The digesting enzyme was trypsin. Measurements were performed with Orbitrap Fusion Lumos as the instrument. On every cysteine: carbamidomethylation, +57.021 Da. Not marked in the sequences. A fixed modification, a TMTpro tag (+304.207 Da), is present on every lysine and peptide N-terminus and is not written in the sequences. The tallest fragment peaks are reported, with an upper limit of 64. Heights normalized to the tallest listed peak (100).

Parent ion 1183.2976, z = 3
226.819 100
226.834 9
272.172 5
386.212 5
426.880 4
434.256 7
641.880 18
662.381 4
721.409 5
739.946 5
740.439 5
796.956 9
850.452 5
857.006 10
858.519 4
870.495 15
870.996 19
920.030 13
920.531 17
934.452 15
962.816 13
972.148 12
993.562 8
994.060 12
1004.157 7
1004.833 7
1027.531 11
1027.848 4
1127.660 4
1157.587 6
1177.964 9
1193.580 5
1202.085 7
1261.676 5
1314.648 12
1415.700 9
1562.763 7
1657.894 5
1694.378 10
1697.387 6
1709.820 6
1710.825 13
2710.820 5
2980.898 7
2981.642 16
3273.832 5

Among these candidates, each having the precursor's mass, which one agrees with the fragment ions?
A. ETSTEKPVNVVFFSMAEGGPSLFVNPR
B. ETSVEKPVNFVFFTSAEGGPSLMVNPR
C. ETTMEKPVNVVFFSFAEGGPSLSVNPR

It's B: ETSVEKPVNFVFFTSAEGGPSLMVNPR. Ion types: b and y; matched: 3 for A, 16 for B and 3 for C.

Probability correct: 99%
Identified fragments: 272.172 y2 | 386.212 y3 | 434.256 b1 | 641.880 b6^2 | 721.409 b4 | 739.946 b8^2 | 796.956 b9^2 | 850.452 b5 | 870.495 b10^2 | 870.996 b10^2 isotope | 920.030 b11^2 | 920.531 b11^2 isotope | 993.562 b12^2 | 994.060 b12^2 isotope | 1027.531 y10 | 1314.648 y13 | 1415.700 y14 | 1562.763 y15 | 1709.820 y16